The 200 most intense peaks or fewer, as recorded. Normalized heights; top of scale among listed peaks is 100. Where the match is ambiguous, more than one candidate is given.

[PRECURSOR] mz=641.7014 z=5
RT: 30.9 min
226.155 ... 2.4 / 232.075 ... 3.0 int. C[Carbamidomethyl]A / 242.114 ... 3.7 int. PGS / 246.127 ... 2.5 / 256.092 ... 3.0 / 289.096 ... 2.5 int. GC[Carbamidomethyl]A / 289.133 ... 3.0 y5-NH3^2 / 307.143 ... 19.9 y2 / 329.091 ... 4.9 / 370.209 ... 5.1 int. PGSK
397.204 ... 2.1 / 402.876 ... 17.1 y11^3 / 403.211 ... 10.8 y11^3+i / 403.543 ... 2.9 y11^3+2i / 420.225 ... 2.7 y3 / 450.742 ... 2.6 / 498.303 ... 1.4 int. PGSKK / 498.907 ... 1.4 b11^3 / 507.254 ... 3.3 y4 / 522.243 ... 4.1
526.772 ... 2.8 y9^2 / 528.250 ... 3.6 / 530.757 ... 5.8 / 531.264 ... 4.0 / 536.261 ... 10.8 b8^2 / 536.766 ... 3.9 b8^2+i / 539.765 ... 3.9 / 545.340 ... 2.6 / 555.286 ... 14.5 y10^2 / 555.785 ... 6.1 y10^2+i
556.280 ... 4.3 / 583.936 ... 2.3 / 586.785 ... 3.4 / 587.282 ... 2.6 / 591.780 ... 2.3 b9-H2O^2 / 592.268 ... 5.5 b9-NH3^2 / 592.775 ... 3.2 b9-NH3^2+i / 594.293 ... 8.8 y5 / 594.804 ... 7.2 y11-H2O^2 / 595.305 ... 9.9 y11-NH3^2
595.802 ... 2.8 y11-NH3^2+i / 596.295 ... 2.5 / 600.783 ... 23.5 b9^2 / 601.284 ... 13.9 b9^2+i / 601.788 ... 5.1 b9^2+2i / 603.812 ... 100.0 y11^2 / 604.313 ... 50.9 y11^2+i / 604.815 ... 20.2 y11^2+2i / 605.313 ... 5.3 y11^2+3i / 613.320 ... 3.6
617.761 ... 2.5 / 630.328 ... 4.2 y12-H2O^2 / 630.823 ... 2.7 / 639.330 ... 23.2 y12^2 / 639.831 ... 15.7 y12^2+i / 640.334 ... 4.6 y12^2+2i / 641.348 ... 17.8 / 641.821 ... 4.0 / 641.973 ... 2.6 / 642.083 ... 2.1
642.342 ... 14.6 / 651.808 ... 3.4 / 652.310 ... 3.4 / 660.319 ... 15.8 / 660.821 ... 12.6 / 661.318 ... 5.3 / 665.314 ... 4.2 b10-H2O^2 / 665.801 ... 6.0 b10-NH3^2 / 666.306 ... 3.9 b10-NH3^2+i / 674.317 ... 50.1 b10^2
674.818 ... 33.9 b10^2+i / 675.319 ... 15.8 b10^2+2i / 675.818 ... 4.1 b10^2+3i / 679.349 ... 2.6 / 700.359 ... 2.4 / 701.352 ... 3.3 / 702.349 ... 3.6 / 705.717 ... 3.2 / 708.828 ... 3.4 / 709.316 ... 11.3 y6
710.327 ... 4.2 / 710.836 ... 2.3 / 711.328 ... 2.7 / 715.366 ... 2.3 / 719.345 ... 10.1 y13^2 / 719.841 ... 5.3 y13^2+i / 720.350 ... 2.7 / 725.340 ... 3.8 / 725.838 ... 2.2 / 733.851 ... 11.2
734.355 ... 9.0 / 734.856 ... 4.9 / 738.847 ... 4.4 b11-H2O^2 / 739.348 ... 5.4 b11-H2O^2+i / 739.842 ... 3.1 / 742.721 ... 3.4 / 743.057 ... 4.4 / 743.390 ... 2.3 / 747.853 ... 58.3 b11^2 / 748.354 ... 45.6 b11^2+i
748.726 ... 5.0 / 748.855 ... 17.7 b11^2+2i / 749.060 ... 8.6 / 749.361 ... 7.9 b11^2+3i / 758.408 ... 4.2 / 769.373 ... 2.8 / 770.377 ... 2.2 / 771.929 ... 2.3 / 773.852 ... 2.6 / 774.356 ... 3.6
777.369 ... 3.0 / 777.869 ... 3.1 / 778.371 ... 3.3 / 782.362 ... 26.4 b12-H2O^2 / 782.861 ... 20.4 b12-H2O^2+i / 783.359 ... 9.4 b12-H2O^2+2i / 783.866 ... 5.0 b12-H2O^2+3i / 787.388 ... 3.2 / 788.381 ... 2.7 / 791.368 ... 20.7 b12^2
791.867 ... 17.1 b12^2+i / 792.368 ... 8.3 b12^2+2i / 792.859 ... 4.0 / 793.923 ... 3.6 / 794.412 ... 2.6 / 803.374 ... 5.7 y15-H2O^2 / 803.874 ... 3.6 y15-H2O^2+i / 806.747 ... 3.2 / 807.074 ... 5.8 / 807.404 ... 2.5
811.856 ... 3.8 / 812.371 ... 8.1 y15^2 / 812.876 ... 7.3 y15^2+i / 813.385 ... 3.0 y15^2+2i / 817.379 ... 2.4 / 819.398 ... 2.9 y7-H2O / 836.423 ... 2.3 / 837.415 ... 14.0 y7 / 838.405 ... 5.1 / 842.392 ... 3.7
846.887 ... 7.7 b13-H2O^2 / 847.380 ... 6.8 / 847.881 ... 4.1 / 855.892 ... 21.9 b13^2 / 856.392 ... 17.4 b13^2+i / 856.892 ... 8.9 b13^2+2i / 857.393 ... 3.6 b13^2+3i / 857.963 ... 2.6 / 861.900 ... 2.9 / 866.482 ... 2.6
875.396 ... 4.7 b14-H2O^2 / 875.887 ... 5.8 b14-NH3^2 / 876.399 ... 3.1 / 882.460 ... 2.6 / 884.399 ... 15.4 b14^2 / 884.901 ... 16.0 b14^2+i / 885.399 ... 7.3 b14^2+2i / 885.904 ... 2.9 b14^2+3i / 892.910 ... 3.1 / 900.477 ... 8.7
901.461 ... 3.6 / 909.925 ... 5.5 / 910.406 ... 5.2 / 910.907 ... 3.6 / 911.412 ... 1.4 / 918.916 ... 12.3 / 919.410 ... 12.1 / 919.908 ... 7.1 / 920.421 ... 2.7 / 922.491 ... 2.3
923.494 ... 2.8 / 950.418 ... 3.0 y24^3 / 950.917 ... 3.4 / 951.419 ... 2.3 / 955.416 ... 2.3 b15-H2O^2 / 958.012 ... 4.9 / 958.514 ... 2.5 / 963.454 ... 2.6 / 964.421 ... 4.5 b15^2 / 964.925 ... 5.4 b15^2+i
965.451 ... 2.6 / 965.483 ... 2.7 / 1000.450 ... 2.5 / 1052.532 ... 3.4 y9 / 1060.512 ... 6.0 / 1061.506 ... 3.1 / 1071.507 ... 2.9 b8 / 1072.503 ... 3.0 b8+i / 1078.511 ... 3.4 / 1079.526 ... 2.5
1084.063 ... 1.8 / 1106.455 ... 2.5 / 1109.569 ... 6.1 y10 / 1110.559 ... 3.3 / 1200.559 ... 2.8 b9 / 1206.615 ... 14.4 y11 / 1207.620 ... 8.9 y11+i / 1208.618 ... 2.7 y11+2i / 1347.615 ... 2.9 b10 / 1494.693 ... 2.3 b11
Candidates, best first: {"KINHC[Carbamidomethyl]RFDEFFSEGC[Carbamidomethyl]APGSKKDSSLC[Carbamidomethyl]K": 0.99}
Modifications: carbamidomethylation on C5, carbamidomethylation on C15 and carbamidomethylation on C26 | Elemental formula: C136H210N40O44S3 | Precursor error: +3.7 ppm | Share of listed intensity explained: 70% | Protein: Serotransferrin (TF, P02787) | Taxon: Homo sapiens | Precursor neutral mass: 3203.471 Da | Order not fixed by the main ion series: K1-N3, H4-D8, S19-K20, C26-K27

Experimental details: Source species: Homo sapiens. Recorded for this sample: strain: primary adipose-derived stem cells; medium: StemPro E8 serum- and albumin-free medium; time: 24 h preconditioning; method: nanoUPLC C18 reversed phase, Q Exactive Plus, positive mode, label-free. Fragmentation by HCD.